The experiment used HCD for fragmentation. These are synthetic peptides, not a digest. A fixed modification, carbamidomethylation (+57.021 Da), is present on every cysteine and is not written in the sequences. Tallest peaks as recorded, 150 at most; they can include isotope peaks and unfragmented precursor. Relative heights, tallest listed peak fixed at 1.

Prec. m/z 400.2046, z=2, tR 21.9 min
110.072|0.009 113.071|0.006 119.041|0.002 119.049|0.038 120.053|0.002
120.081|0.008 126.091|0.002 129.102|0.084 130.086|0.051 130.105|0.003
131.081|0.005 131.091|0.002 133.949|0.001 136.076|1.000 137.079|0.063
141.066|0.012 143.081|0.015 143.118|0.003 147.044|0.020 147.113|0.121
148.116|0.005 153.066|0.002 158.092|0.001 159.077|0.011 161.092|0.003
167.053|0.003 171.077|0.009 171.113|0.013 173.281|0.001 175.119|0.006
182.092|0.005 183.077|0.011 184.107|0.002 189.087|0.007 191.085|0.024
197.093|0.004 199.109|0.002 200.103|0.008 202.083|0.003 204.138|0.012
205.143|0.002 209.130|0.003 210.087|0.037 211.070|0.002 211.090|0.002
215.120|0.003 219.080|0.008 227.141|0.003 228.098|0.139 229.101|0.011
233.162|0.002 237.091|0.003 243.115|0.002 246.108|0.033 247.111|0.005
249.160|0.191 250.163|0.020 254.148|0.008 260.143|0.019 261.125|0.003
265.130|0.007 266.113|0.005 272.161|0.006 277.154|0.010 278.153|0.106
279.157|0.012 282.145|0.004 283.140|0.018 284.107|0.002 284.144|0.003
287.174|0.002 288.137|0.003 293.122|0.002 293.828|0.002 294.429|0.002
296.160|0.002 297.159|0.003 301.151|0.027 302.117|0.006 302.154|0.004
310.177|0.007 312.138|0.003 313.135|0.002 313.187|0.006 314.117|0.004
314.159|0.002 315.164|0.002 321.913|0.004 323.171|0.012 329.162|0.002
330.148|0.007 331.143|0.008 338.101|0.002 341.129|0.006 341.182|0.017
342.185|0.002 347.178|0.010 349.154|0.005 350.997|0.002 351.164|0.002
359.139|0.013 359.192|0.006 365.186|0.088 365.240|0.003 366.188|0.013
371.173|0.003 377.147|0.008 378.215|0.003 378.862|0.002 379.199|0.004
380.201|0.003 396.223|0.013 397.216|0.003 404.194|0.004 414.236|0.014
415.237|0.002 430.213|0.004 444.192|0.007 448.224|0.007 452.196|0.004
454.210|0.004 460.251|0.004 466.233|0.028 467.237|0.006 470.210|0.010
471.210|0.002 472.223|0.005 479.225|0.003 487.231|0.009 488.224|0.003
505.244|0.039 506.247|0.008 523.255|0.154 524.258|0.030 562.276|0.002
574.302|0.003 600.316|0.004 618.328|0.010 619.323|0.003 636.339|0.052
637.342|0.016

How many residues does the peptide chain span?
7 residues.

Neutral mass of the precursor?
Applying (m/z − 1.00728) × 2 yields 798.395 Da.

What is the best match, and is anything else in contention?
YLGTSMK (firm)

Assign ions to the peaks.
ion	m/z
y1-H2O	129.102
y1-NH3	130.086
y1-H2O iso1	130.105
int(GT-CO)	131.081
y1-NH3 iso1	131.091
Imm-Y	136.076
Imm-Y iso1	137.079
int(GT-H2O)	141.066
int(LG-CO)	143.118
y1	147.113
y1 iso1	148.116
int(GT)	159.077
int(TS-CO)	161.092
int(TS-H2O)	171.077
int(LG)	171.113
int(TS)	189.087
int(SM-CO)	191.085
int(SM)	219.080
int(GTS-H2O)	228.098
int(GTS-H2O) iso1	229.101
int(GTS)	246.108
int(GTS) iso1	247.111
a2	249.160
a2 iso1	250.163
int(LGT-H2O)	254.148
y2-H2O	260.143
y2-NH3	261.125
int(LGT)	272.161
b2	277.154
y2	278.153
y2 iso1	279.157
y3-H2O	347.178
int(LGTS)	359.192
y3	365.186
y3 iso1	366.188
int(GTSM)	377.147
y4-H2O	448.224
y4	466.233
y4 iso1	467.237
y5-H2O	505.244
y5-H2O iso1	506.247
y5	523.255
y5 iso1	524.258
y6-H2O	618.328
y6	636.339
y6 iso1	637.342

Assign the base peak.
The identity of the m/z 136.076 peak is Imm-Y: the immonium ion of tyrosine.